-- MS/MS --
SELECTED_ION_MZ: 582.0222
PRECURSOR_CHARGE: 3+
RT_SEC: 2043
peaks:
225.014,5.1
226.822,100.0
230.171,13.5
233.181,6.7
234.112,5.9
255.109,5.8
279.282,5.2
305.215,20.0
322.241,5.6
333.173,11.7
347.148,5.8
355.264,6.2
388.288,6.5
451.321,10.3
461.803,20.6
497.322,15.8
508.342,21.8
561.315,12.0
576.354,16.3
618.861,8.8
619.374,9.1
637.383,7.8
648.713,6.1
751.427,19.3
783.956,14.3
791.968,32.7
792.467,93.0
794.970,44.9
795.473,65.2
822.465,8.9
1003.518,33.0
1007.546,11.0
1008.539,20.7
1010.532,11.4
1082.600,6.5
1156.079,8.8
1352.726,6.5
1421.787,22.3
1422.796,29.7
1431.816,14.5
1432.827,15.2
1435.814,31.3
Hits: {"[+304.2071]-K[+304.2071]NAANEGK[+304.2071]": "99%"}
Modifications: a TMTpro tag on the N-terminus, a TMTpro tag on K1 and a TMTpro tag on K8
Theoretical neutral mass: 1743.0461 Da
Precursor mass error: -0.7 ppm
Intensity explained: 21%
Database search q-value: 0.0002
Order not fixed by the main ion series: N2-A3
Fragment ions: 305.215 = intact tag | 451.321 = y1 | 461.803 = b3^2 | 497.322 = b4^2 | 508.342 = y2 | 576.354 = precursor-NH3^3 | 618.861 = b6^2 | 619.374 = y3-H2O | 637.383 = y3 | 751.427 = y4 | 822.465 = y5 | 1007.546 = y7

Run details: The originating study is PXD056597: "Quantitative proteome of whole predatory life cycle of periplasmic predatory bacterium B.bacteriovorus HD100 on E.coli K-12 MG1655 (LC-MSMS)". This sample is of Bdellovibrio bacteriovorus HD100 origin. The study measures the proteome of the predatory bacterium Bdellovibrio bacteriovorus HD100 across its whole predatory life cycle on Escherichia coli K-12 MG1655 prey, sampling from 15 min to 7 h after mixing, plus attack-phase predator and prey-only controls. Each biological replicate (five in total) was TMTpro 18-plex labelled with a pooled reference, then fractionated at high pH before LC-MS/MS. Experimental condition: strain: HD100 and K-12 MG1655; material: cell pellet; genotype: wild type; medium: Ca/HEPES buffer. Digestion of the proteins employed trypsin. Which instrument? Orbitrap Fusion Lumos.